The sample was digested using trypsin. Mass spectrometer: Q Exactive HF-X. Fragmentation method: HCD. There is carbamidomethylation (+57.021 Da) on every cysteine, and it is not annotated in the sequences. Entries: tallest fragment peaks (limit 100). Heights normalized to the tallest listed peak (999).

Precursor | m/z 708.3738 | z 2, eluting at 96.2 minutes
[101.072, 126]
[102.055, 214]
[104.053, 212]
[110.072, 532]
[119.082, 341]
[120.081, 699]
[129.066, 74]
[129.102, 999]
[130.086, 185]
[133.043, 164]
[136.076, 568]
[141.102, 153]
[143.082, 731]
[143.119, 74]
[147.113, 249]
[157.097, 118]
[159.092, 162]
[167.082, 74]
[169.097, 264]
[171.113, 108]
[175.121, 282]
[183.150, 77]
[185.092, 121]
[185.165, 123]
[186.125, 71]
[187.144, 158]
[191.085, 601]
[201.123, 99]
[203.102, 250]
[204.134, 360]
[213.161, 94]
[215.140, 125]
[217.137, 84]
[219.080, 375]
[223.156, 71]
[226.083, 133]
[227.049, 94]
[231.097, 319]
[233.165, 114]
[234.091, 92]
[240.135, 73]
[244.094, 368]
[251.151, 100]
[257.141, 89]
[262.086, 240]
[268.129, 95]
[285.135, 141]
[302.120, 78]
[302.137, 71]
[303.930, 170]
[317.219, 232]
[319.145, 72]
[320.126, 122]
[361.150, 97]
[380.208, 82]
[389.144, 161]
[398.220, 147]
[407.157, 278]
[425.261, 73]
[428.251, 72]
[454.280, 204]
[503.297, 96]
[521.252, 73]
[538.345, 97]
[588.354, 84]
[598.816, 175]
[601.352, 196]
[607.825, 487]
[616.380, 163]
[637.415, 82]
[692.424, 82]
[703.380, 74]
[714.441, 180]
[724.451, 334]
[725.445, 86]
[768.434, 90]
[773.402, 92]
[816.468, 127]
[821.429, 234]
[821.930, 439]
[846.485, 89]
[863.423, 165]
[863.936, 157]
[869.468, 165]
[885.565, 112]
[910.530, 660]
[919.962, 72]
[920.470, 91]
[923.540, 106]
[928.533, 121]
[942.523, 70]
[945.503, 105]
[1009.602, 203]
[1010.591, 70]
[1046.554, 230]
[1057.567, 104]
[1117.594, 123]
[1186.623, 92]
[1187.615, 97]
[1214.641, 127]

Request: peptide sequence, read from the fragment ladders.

The precursor is at m/z 708.3738, its charge is 2+, and its neutral mass is 1414.733 Da.

The y-ion series, read from the C-terminus, with a start of 19.018 (water plus a proton):
y1 175.121: +156.103 = R
y3 425.261: +250.140 = maybe H + L/I; order not shown
y4 538.345: +113.084 = L/I
y5 637.415: +99.070 = V
y6 724.451: +87.036 = S
y7 910.530: +186.079 = W
y8 1009.602: +99.072 = V
What is left from the last y ion to MH+: 406.14 = a gap, left open

b-ion ladder, read starting at the N-terminus, from a single proton (1.007):
b2 244.094: +243.087 = maybe D + Q, or E + N, or G + W; order not shown
b3 407.157: +163.063 = Y

Reading, N- to C-terminus: <gap 243.087>YVWSVL<gap 250.140>R (unresolved stretches are given as masses). L stands for leucine or isoleucine, which have the same mass.

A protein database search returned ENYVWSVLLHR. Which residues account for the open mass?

The gap of 243.087 is EN, calculated 243.086.
The gap of 250.140 is LH, calculated 250.143.
Total: 1414.736 Da calculated, 1414.733 Da from the precursor.

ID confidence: 0.99
Annotation: 175.121 (y(1)+), 425.261 (y(3)+), 538.345 (y(4)+), 637.415 (y(5)+), 724.451 (y(6)+), 910.530 (y(7)+), 1009.602 (y(8)+), 244.094 (b(2)+), 407.157 (b(3)+), 226.083 (b(2)-H2O+), 389.144 (b(3)-H2O+), 102.055 (a(1)+), 110.072 (H immonium), 136.076 (Y immonium), 159.092 (W immonium)
Probable co-eluting peptide: TTPATELDAWLAK/2 at m/z 708.87, with 147.113 (y(1)+), 203.102 (b(2)+), 588.354 (y(5)+), 703.380 (y(6)+), 816.468 (y(7)+), 945.503 (y(8)+), 1046.554 (y(9)+), 1117.594 (y(10)+), 1214.641 (y(11)+)